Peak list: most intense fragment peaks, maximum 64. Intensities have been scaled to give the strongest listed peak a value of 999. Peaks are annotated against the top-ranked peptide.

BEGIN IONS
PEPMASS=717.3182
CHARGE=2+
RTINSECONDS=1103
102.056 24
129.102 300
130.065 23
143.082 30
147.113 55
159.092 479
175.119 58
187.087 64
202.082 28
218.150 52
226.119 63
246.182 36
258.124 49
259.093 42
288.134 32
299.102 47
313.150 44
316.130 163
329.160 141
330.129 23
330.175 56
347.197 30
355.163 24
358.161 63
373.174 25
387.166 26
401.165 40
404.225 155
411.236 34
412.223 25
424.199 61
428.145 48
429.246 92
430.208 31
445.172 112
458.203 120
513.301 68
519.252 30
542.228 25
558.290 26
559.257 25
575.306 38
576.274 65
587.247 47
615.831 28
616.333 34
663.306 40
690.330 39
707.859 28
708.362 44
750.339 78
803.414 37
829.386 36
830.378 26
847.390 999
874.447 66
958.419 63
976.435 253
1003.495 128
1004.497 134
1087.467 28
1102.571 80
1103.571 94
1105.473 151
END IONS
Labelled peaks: y1 175.119, y4 404.225, y5 519.252, y6 576.274, y7 663.306, y8 750.339, y9 847.390, y9++ 424.199, y10 976.435, y11 1105.473, b2 143.082, b3 329.160, b4 458.203, b5 587.247, y3-NH3 330.175, y9-H2O 829.386, y10-H2O 958.419, y11-H2O 1087.467, a4 430.208, int AW 258.124, int EE 259.093, int WE-CO 288.134, int WE 316.130, int AWE 387.166, int EPSS 401.165, int WEE 445.172, int WEEP 542.228, E immonium 102.056, W immonium 159.092
Sequence: AAWEEPSSGN(+0.98)GTAR
Assignment confidence: confident, 99%
Molecular formula: C59H88N18O24
Precursor mass error: -0.0 ppm
Explained intensity: 63%
Stretches of unproven order: G11-A13
Probable co-eluting peptide: SNKVEAIDVEEAK, 2+, precursor 716.37. Ions: y1 147.113, b2 202.082, y2 218.150, b4 429.246, b5 558.290, y5 575.306, y6 690.330, y7 803.414, y8 874.447, y9 1003.495

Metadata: Sampled organism(s): Homo sapiens. Fragmentation was carried out by HCD.